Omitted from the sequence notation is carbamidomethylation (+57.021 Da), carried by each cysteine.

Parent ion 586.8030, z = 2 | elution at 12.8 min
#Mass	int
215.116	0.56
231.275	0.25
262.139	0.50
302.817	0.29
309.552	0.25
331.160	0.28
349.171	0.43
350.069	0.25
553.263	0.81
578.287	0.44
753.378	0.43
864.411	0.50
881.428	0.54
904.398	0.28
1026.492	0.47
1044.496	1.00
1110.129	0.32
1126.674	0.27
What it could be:
1) KYQK(lac)GFSDK: favoured, 75%
Measured neutral mass: 1171.591 Da
Fragment assignments:
1044.496,y8
553.263,y5
881.428,y7
262.139,y2
864.411,y7-NH3
1026.492,b8
578.287,prec-NH3++
349.171,y3
753.378,y6
331.160,y3-H2O

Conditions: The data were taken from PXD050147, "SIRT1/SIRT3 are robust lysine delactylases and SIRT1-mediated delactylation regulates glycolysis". The sample was obtained from Homo sapiens. Conditions of this sample: strain: HepG2; material: cells; health: hepatoblastoma; genotype: wild type; extract: lysine lactylation peptide enrichment (pan anti-Kla). The sample was digested using trypsin. Fragmentation was carried out by HCD, with Q Exactive HF as the instrument.